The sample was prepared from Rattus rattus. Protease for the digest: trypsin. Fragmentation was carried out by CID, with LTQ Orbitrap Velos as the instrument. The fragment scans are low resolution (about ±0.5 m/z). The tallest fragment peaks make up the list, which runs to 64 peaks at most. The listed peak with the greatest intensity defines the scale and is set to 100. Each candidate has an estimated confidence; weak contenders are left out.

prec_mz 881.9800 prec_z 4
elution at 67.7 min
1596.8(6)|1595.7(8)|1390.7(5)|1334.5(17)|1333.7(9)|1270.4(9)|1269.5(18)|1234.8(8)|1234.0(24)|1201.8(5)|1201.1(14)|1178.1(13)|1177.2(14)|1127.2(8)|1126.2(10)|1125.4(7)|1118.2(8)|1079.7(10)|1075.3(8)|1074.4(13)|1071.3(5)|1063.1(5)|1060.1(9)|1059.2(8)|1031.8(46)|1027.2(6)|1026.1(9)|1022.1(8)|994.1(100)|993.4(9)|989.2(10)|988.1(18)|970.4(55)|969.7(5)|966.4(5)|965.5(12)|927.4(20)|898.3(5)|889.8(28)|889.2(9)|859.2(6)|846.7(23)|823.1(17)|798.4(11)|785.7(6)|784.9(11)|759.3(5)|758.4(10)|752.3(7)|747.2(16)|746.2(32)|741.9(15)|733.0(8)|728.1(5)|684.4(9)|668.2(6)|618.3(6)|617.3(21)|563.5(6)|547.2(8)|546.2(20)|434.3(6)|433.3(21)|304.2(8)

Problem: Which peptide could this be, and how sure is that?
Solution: (+304.21)-SYLTEQVNQDLPK(+304.21)EVLAELEALEER
Match probability: 99%

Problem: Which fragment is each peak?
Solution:
| m/z | ion |
|---|---|
| 304.2 | y2+ |
| 433.3 | y3+ |
| 546.2 | y4+ |
| 617.3 | y5+ |
| 746.2 | y6+ |
| 859.2 | y7+ |
| 965.5 | y14++ |
| 1022.1 | y15++ |
| 1079.7 | y16++ |
| 1201.1 | y18++ |
| 668.2 | b3+ |
| 898.3 | b5+ |
| 1125.4 | b7+ |
| 684.4 | b9++ |
| 741.9 | b10++ |
| 1595.7 | b11+ |
| 798.4 | b11++ |
| 1063.1 | b13++ |
| 1177.2 | b15++ |
| 1234.0 | b16++ |
| 1269.5 | b17++ |
| 1333.7 | b18++ |
| 1390.7 | b19++ |
| 970.4 | y8-H2O+ or b20+++ |
| 434.3 | y3+ isotope |
| 547.2 | y4+ isotope |
| 618.3 | y5+ isotope |
| 747.2 | y6+ isotope |
| 1596.8 | b11+ isotope |